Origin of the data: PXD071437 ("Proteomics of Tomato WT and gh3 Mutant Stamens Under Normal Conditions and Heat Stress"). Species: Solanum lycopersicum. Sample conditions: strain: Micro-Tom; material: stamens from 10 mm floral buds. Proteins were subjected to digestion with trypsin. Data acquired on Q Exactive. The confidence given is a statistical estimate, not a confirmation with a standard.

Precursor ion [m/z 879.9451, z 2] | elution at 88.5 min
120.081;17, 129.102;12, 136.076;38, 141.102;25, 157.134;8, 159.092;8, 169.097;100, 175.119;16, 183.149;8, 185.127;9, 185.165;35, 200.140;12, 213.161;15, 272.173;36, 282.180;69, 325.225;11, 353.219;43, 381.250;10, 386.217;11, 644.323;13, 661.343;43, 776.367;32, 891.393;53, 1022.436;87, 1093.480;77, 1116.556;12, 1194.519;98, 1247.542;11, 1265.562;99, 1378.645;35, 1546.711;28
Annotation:
mz,ion
175.119,y1 +R
272.173,y2 +P
386.217,y3 +N
661.343,y5 +FQ
776.367,y6 +D
891.393,y7 +D
1022.436,y8 +M
1093.480,y9 +A
1194.519,y10 +T
1265.562,y11 +A
1378.645,y12 +L
1546.711,y14 +PA
213.161,b2 +VL
381.250,b4 +PA
644.323,y5-NH3
1247.542,y11-H2O
185.165,a2
141.102,PA-CO internal
157.134,AL-CO internal
169.097,PA internal
185.127,AL internal
282.180,LPA internal
353.219,PALA internal
120.081,imm(F)
Suggested sequence: VLPALATAMDDFQNPR, probability 0.99
Elemental formula: C77H123N21O24S; Cleavages seen: 12 of 15; Observed mass: 1757.876 Da; Order not fixed by the main ion series: V1-L2, P3-A4, F12-Q13